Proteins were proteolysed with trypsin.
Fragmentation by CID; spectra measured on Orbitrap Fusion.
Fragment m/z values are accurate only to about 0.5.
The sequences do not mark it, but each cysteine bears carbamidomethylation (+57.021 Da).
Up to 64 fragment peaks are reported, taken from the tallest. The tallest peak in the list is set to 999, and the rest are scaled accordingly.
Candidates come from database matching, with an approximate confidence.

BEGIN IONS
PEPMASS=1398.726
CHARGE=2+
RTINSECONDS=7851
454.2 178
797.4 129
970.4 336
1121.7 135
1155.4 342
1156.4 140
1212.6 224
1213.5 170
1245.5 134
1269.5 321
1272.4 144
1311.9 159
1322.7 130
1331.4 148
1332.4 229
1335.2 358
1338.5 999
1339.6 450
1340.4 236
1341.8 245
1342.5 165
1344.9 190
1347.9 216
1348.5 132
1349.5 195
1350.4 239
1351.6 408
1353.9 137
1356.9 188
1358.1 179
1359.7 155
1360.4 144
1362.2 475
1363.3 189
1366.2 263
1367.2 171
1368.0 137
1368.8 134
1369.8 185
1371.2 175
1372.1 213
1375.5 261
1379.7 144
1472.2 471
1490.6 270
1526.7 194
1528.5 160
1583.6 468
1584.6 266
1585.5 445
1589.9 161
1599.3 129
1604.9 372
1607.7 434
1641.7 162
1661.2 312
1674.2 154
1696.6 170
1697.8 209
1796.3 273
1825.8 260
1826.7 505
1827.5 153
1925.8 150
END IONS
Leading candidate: unassigned